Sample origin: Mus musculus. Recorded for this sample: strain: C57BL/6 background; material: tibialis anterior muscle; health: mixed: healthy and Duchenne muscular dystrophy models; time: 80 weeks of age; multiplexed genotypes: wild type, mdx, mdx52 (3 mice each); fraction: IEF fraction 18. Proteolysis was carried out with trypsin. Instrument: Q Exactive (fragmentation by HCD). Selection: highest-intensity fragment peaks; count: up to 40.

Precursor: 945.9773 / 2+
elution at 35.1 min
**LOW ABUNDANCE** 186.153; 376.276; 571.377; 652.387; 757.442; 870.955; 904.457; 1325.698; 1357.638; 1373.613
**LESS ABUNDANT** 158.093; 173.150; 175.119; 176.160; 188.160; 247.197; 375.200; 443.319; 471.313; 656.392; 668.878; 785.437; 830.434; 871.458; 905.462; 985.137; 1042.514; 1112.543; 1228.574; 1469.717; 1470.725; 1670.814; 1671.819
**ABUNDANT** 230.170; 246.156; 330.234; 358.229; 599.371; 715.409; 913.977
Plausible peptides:
  (tmt)-QIQGEM(ox)EDIVQEAR: 99%
PTMs: a TMT 6/10/11-plex tag on the N-terminus and oxidation on M6
Molecular formula: C75[13C]4H132N21[15N]O29S
Matched intensity: 81%
Bond coverage: 10 of 13
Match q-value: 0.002
Peak labels: 230.170: cleaved tag, 358.229: b1, 913.977: parent-CH4SO^2, 330.234: a1, 715.409: y6, 246.156: y2, 599.371: b3, 471.313: b2, 175.119: y1, 1112.543: b8-CH4SO, 785.437: b5, 443.319: a2, 1228.574: y11-CH4SO, 158.093: y1-NH3, 1470.725: y13-CH4SO 13C, 1042.514: y9-CH4SO, 830.434: y7, 1469.717: y13-CH4SO, 656.392: b4, 375.200: y3, 571.377: a3, 757.442: a5